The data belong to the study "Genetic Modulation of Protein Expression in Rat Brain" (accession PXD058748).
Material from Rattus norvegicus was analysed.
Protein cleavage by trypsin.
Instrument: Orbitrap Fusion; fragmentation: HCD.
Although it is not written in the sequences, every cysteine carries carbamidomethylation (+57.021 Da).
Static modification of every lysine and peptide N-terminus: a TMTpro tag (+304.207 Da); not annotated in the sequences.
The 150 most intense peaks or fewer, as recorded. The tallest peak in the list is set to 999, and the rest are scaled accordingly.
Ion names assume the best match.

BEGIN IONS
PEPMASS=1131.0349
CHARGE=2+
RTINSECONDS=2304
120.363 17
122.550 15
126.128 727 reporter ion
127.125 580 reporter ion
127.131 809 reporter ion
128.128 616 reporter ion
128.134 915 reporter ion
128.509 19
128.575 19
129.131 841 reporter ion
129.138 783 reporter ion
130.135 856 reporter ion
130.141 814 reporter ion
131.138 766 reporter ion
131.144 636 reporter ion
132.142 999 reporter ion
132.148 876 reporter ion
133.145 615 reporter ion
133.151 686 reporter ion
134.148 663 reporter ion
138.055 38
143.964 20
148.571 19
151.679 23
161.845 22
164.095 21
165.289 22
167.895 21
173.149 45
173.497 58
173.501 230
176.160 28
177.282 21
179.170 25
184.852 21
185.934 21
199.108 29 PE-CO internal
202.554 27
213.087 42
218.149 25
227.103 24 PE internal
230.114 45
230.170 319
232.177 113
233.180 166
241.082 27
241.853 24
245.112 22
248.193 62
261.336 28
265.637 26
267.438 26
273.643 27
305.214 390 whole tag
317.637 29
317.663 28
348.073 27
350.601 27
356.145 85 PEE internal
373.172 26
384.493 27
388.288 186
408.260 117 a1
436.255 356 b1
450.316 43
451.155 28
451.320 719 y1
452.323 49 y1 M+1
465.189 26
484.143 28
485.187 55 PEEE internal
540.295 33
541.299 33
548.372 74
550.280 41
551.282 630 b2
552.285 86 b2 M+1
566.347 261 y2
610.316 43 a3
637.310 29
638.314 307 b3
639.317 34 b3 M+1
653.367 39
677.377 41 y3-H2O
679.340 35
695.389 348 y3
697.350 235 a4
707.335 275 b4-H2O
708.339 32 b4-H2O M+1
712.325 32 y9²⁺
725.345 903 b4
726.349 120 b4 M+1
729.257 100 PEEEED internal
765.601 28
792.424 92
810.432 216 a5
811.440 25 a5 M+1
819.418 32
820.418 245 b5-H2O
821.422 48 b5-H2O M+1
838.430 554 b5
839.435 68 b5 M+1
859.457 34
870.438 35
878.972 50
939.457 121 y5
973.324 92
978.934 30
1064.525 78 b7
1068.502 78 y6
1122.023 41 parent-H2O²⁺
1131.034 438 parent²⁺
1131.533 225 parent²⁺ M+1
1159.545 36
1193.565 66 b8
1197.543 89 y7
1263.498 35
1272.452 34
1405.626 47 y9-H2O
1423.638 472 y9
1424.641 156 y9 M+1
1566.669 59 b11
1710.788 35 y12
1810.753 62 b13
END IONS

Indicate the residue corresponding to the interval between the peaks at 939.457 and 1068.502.
The residue mass of glutamate (E) is 129.043, which matches the gap of 129.045.

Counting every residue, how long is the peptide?
14 residues in total.

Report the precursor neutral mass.
By the relation M = (m/z − 1.00728) × 2, M is 2260.055 Da.

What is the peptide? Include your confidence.
MDSSLPEEEEDEDK (confident)